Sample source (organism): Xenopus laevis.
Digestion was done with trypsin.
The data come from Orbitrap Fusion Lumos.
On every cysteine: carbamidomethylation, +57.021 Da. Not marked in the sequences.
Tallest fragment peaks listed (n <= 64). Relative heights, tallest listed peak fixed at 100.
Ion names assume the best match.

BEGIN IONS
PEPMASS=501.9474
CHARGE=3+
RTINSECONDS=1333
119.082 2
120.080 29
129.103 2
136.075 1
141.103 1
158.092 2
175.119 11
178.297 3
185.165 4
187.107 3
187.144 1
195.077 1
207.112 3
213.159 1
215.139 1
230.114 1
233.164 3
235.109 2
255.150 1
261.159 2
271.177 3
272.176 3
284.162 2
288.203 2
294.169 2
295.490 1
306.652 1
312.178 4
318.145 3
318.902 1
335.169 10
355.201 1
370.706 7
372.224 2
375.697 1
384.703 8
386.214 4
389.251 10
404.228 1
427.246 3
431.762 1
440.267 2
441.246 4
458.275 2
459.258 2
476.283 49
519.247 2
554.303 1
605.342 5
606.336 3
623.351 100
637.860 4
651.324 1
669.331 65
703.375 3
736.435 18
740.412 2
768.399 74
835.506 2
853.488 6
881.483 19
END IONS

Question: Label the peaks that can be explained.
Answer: y1 175.119 | y2 288.203 | y3 389.251 | y4 476.283 | y5 623.351 | y5^2 312.178 | y6 736.435 | y7 835.506 | y11^2 637.860 | b2 230.114 | b3 386.214 | b5 554.303 | b6 669.331 | b6^2 335.169 | b7 768.399 | b7^2 384.703 | b8 881.483 | b8^2 441.246 | y1-NH3 158.092 | y2-NH3 271.177 | y3-NH3 372.224 | y4-H2O 458.275 | y4-NH3 459.258 | y5-H2O 605.342 | b6-H2O 651.324 | b7-H2O^2 375.697 | a8 853.488 | int. VI-CO 185.165 | int. TI-CO 187.144 | int. FS-CO 207.112 | int. VI 213.159 | int. TI 215.139 | int. IF-CO 233.164 | int. FS 235.109 | int. IF 261.159 | imm(F) 120.080

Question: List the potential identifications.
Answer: TQRPADVIFSTIR (prob. 99%)

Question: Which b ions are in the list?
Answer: b2, b3, b5, b6, b7 and b8.